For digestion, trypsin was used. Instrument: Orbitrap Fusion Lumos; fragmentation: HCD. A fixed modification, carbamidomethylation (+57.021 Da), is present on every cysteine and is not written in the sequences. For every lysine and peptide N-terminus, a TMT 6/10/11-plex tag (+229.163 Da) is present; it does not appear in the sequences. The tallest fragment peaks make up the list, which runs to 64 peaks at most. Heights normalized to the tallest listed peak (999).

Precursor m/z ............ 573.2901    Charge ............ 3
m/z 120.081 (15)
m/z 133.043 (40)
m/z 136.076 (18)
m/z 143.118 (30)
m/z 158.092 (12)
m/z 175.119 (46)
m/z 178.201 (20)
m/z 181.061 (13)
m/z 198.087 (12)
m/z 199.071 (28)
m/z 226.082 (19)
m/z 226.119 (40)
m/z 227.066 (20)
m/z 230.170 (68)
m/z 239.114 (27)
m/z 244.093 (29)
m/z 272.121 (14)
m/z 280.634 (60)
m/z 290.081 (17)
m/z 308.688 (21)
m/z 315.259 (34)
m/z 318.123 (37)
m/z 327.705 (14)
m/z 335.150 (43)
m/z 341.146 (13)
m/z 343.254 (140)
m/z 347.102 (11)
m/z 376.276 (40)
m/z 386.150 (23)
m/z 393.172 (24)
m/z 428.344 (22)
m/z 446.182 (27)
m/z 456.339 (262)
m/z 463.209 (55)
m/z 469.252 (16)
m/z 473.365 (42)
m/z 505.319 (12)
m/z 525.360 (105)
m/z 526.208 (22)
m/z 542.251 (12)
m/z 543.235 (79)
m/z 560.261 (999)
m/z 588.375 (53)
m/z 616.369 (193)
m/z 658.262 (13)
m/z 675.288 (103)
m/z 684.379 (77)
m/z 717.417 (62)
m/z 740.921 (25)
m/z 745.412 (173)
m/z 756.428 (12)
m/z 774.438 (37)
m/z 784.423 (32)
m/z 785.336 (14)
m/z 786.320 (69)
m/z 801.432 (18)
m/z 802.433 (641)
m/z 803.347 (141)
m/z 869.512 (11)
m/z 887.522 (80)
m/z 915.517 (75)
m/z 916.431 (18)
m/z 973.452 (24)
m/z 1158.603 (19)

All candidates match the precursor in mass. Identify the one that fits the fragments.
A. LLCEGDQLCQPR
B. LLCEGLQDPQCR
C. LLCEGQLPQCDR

B. Matches among the b and y ions: 11 for A, 16 for B and 9 for C.

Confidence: 0.99
Fragment ions: 560.261 = y4, 802.433 = b5, 456.339 = b2, 616.369 = b3, 745.412 = b4, 803.347 = y6, 343.254 = b1, 675.288 = y5, 887.522 = a6, 543.235 = y4-NH3, 915.517 = b6, 786.320 = y6-NH3, 230.170 = tag ion, 717.417 = a4, 280.634 = y4(2+), 463.209 = y3, 588.375 = a3, 175.119 = y1, 335.150 = y2, 133.043 = imm C(cam), 226.119 = int(PQ), 774.438 = a5, 318.123 = y2-NH3, 315.259 = a1, 784.423 = b5-H2O, 244.093 = int(QD), 446.182 = y3-NH3, 973.452 = y8, 393.172 = y6-H2O(2+), 386.150 = int(PQC), 428.344 = a2, 1158.603 = b8, 916.431 = y7, 290.081 = int(CE), 272.121 = y4-NH3(2+), 785.336 = y6-H2O, 341.146 = int(QDP), 658.262 = y5-NH3, 158.092 = y1-NH3, 542.251 = y4-H2O, 347.102 = int(CEG)